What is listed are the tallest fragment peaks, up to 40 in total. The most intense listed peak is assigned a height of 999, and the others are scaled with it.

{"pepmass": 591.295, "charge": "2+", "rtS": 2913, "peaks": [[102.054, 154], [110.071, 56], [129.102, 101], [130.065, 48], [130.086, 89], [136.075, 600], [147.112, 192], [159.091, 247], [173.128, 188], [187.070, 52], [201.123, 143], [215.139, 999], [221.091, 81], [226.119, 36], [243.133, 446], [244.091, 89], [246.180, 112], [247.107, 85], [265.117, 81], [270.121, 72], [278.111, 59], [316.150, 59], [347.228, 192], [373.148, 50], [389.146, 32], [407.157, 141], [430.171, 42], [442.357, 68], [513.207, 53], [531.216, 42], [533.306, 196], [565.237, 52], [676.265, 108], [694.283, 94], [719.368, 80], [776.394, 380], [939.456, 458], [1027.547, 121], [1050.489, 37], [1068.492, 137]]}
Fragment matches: Imm-E at 102.05, y1-H2O at 129.10, y1-NH3 at 130.09, Imm-Y at 136.08, y1 at 147.11, Imm-W at 159.09, TV-CO internal at 173.13, GE internal at 187.07, TV internal at 201.12, a2 at 215.14, YG internal at 221.09, b2 at 243.13, GGE internal at 244.09, y2 at 246.18, YGG internal at 278.11, y3 at 347.23, GEW internal at 373.15, EYGG internal at 407.16, GGEW internal at 430.17, y4 at 533.31, y6 at 719.37, y7 at 776.39, y8 at 939.46, y9-H2O at 1050.49, y9 at 1068.49
Proposed peptide: IEYGGEWTVK (confidence 99%)
Mods: none
Calculated monoisotopic mass: 1180.5764 Da
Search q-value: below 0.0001

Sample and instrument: Experimental condition: material: cell pellet. The protease here was trypsin. The peptides were measured on Q Exactive.